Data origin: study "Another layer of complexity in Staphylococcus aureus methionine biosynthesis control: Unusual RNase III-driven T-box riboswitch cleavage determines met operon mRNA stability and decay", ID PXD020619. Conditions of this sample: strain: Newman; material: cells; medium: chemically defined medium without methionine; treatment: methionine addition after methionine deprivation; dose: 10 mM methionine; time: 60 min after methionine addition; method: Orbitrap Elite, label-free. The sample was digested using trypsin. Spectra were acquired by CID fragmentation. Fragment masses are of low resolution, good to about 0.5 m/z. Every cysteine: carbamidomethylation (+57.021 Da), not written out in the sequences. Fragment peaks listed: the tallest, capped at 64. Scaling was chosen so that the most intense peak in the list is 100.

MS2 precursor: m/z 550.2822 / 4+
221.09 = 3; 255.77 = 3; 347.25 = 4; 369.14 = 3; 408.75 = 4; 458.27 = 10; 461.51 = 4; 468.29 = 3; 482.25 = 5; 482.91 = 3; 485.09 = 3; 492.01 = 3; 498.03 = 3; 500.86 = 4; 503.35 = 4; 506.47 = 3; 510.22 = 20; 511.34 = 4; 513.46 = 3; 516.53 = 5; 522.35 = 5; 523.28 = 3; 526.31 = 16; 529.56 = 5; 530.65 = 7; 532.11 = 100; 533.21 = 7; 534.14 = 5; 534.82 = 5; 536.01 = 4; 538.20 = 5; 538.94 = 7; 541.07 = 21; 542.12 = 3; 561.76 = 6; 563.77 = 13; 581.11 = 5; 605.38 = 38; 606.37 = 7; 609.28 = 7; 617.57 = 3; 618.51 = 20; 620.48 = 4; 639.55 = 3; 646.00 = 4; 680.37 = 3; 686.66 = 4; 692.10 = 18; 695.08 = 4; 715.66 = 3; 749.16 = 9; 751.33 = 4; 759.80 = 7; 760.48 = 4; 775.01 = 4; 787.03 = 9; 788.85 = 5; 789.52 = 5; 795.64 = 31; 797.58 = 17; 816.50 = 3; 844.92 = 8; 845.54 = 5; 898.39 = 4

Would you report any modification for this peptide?
None to report.

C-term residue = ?
Arginine (R).

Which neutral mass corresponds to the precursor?
2197.100 Da = 4 × (m/z − 1.00728).

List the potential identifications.
RSTIFPNFIGHTFAVYDGR
Confidence in the match: 99%

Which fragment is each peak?
347.25 y3; 458.27 b4; 510.22 y4; 511.34 y4 iso1; 526.31 y14-H2O+++ or y14-NH3+++; 532.11 y14+++; 563.77 b15+++; 605.38 b5; 606.37 b5 iso1; 618.51 y11++; 680.37 y6; 692.10 y12++; 749.16 y13++; 795.64 b14++; 797.58 y14++; 816.50 b7; 844.92 b15++

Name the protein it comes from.
Small ribosomal subunit protein uS19 (rpsS, A6QJ88), residues 37 to 55.

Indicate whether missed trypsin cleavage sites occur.
1 left uncut: after R1.

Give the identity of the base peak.
The annotation at m/z 532.11 is y14+++, which stands for the last 14 residues (PNFIGHTFAVYDGR), charge 3+.